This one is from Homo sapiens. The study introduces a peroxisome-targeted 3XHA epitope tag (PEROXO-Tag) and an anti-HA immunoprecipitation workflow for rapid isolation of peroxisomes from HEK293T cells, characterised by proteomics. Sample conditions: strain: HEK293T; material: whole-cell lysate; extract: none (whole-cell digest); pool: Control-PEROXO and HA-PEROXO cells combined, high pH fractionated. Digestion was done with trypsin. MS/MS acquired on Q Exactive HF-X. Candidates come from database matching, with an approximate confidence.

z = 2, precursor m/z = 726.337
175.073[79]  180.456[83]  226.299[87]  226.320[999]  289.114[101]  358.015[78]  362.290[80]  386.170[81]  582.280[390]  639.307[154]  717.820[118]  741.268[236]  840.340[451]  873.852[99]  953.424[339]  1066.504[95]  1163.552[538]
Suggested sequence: SSNPIIVSC(mmts)GWDK
Estimated confidence: high, 99%
PTMs: methylthio (MMTS) blocking on C9
Theoretical neutral mass: 1450.6585 Da
Bonds covered: 6 of 12
Protein match: Small ribosomal subunit protein RACK1 (RACK1, P63244)
Precursor neutral mass: 1450.659 Da
Cleavage: one end was not made by the enzyme
Residues the ladder does not order: S8-K13
Explained peaks:
175.073[79][b2]  180.456[83][none]  226.299[87][none]  226.320[999][none]  289.114[101][b3]  358.015[78][none]  362.290[80][none]  386.170[81][b4]  582.280[390][y10²⁺]  639.307[154][y11²⁺]  717.820[118][p-NH3²⁺]  741.268[236][y6]  840.340[451][y7]  873.852[99][none]  953.424[339][y8]  1066.504[95][y9]  1163.552[538][y10]